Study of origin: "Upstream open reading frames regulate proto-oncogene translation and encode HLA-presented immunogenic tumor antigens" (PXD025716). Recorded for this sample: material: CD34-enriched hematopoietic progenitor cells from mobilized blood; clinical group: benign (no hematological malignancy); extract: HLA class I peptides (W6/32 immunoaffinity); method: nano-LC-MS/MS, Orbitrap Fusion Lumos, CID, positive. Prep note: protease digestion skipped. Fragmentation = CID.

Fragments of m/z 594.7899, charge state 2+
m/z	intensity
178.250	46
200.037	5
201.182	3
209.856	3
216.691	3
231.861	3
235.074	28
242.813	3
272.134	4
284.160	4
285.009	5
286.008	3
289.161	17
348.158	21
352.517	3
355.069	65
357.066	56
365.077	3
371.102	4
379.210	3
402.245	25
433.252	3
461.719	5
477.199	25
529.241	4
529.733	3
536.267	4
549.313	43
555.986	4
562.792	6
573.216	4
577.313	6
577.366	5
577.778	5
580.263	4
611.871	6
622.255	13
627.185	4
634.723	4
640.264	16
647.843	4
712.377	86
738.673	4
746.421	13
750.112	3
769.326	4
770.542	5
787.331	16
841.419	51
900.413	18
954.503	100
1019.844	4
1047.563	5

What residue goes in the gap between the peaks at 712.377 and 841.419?
The interval measures 129.042 and matches glutamate (E), residue mass 129.043.

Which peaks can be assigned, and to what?
954.50	y7
712.38	y5
841.42	y6
549.31	y4
235.07	b2
477.20	b4
402.25	y3
348.16	b3
900.41	b7
289.16	y2
787.33	b6
640.26	b5
622.26	b5-H2O
562.79	parent-CH4SO++
272.13	y2-NH3
769.33	b6-H2O
284.16	b3-CH4SO

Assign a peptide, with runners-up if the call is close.
SM(ox)LEYFINR [99%]

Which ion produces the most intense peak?
The peak at m/z 954.503 is assigned to y7, which represents the last 7 residues (LEYFINR), charge 1+.

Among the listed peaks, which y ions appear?
y2, y3, y4, y5, y6 and y7.